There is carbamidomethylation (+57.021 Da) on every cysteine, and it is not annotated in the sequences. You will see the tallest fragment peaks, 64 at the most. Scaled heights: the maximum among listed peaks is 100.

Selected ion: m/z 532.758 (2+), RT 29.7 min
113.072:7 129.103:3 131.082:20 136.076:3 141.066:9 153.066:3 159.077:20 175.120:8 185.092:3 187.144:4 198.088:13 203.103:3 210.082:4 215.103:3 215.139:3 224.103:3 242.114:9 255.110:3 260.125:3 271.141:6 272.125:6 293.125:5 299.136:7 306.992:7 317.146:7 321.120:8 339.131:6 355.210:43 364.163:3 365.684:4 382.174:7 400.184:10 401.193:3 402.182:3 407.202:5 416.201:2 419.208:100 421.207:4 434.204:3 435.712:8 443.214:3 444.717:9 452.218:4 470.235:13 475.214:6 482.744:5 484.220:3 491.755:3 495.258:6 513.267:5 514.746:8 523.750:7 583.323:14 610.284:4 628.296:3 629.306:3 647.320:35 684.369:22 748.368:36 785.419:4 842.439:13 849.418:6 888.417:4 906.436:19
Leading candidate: GTGTTLDPM(+15.99)R
Estimated probability: 0.99
Modifications: oxidation on M9 | Elemental formula: C42H73N13O17S | Calculated mass: 1063.4968 Da | Backbone bonds with an ion: 6 of 9 | Species: Homo sapiens | Neutral mass: 1063.501 Da
Identified fragments: a2+ (131.082); b2-H2O+ (141.066); b2+ (159.077); y1+ (175.120); internal-TT-H2O (185.092); internal-TL-CO (187.144); b3-H2O+ (198.088); internal-TT (203.103); internal-TL (215.139); internal-TGT-H2O (242.114); internal-TGT (260.125); b4-H2O+ (299.136); b4+ (317.146); y3-CH4SO+ (355.210); y6-H2O++ (365.684); b5-H2O+ (400.184); y3-NH3+ (402.182); y3+ (419.208); y8-H2O++ (444.717); y4-CH4SO+ (470.235); b6-H2O+ (513.267); prec-H2O++ (523.750); y5-CH4SO+ (583.323); b7-H2O+ (628.296); y5-H2O+ (629.306); y5+ (647.320); y6-CH4SO+ (684.369); y6+ (748.368); y7-CH4SO+ (785.419); y8-CH4SO+ (842.439); y7+ (849.418); y8+ (906.436)

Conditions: The material is from Homo sapiens. The peptides come from proteins digested with trypsin. Peptide fragmentation: HCD.